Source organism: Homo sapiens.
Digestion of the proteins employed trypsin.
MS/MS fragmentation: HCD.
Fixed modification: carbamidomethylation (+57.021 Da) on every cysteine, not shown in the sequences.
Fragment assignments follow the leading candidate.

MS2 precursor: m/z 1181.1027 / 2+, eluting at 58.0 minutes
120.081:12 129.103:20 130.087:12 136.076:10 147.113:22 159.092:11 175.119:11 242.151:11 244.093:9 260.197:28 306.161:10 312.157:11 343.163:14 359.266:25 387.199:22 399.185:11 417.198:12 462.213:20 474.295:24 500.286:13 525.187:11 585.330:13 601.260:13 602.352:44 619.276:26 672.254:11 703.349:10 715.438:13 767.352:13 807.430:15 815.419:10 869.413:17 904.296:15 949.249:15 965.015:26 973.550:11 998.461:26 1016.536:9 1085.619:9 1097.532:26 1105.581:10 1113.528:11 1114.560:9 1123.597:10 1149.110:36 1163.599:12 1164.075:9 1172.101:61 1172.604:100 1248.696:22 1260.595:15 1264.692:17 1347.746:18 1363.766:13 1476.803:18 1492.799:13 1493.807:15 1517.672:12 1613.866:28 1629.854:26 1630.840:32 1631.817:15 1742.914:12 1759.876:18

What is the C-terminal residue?
K = lysine.

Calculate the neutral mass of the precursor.
The m/z less the proton mass (1.00728), all multiplied by 2, is 2360.191 Da.

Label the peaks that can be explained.
147.113 y1, 260.197 y2, 359.266 y3, 474.295 y4, 602.352 y5, 715.438 y6, 1085.619 y9, 1248.696 y10, 1347.746 y11, 1476.803 y12, 1613.866 y13, 807.430 y13(2+), 1016.536 y17(2+), 1123.597 y19(2+), 417.198 b4, 1113.528 b10, 767.352 b13(2+), 1759.876 b15, 129.103 y1-H2O, 130.087 y1-NH3, 585.330 y5-NH3, 312.157 b3-H2O, 399.185 b4-H2O, 1149.110 precursor-CH4SO(2+), 1172.101 precursor-H2O(2+), 1172.604 precursor-NH3(2+), 242.151 IQ internal, 244.093 QD internal, 343.163 QDV internal, 136.076 imm Y

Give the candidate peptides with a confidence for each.
DTLSM[Oxidation]AIHEVYQELIQDVLK (98%)

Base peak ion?
Peak at m/z 1172.604, assigned precursor-NH3(2+): the whole peptide after loss of ammonia.

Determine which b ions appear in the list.
b4, b10, b13 and b15.